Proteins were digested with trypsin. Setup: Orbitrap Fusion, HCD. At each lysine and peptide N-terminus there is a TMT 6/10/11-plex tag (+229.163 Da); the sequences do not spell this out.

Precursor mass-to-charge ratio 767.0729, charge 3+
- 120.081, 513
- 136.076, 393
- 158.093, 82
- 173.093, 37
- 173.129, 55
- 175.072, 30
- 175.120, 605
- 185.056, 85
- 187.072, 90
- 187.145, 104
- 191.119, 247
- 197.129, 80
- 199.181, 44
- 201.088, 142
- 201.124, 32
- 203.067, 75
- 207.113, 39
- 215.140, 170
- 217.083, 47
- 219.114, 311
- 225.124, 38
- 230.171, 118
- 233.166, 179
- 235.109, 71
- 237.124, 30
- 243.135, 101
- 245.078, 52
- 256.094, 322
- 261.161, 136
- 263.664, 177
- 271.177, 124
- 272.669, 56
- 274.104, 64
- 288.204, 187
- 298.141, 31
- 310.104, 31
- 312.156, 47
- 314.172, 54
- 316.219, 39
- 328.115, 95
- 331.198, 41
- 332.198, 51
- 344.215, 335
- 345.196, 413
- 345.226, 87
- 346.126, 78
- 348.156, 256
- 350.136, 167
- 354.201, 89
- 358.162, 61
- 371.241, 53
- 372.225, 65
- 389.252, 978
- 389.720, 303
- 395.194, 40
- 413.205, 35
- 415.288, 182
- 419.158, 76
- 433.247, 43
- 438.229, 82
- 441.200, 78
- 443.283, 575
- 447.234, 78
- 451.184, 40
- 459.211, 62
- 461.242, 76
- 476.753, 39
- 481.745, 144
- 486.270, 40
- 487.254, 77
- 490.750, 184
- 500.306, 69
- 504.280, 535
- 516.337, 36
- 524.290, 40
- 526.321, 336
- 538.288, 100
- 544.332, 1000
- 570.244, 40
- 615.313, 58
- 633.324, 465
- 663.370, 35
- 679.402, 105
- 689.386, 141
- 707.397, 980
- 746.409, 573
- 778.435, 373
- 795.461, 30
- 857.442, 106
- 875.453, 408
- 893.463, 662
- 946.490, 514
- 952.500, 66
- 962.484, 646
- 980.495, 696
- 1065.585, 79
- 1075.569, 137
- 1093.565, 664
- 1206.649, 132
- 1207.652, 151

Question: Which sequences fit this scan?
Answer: NVTYADSLIFAEIEDTIR (prob. 99%)

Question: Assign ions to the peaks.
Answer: 120.081 (F immonium) | 136.076 (Y immonium) | 158.093 (y(1)-NH3) | 173.093 (internal AE-CO) | 173.129 (internal VT-CO) | 175.072 (internal DS-CO) | 175.120 (y(1)) | 185.056 (internal DS-H2O) | 187.072 (internal AD) | 187.145 (internal TI-CO) | 191.119 (internal FA-CO) | 197.129 (internal TI-H2O) | 201.088 (internal AE) | 201.124 (internal VT) | 203.067 (internal DS) | 207.113 (internal YA-CO) | 215.140 (internal TI) | 217.083 (internal DT) | 219.114 (internal FA) | 225.124 (internal EI-H2O) | 230.171 (intact tag) | 233.166 (internal IF-CO) | 235.109 (internal YA) | 243.135 (internal EI) | 245.078 (internal ED) | 256.094 (internal ADS-H2O) | 261.161 (internal IF) | 271.177 (y(2)-NH3) | 274.104 (internal ADS) | 288.204 (y(2)) | 314.172 (internal AEI) | 316.219 (a(1)) | 328.115 (internal EDT-H2O) | 332.198 (internal IFA) | 344.215 (b(1)) | 346.126 (internal EDT) | 348.156 (internal FAE) | 350.136 (internal YAD) | 358.162 (internal IED) | 371.241 (y(3)-H2O) | 372.225 (y(3)-NH3) | 389.252 (y(3)) | 415.288 (a(2)) | 438.229 (y(7)^2) | 443.283 (b(2)) | 451.184 (internal TYAD) | 459.211 (internal IEDT) | 461.242 (internal IFAE) | 486.270 (y(4)-H2O) | 487.254 (y(4)-NH3) | 504.280 (y(4)) | 516.337 (a(3)) | 526.321 (b(3)-H2O) | 544.332 (b(3)) | 615.313 (y(5)-H2O) | 633.324 (y(5)) | 679.402 (a(4)) | 689.386 (b(4)-H2O) | 707.397 (b(4)) | 746.409 (y(6)) | 778.435 (b(5)) | 857.442 (y(7)-H2O) | 875.453 (y(7)) | 893.463 (b(6)) | 946.490 (y(8)) | 952.500 (a(7)) | 962.484 (b(7)-H2O) | 980.495 (b(7)) | 1075.569 (b(8)-H2O)

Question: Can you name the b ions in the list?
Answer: b1, b2, b3, b4, b5, b6 and b7.

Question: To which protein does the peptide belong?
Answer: Trans-1,2-dihydrobenzene-1,2-diol dehydrogenase (Dmel\CG3609, Q9VQB4), residues 306 to 323.

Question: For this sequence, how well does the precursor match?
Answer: The calculated m/z equals 767.0722; accordingly, the error equals +1.0 ppm.

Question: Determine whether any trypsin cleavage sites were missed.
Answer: None were missed.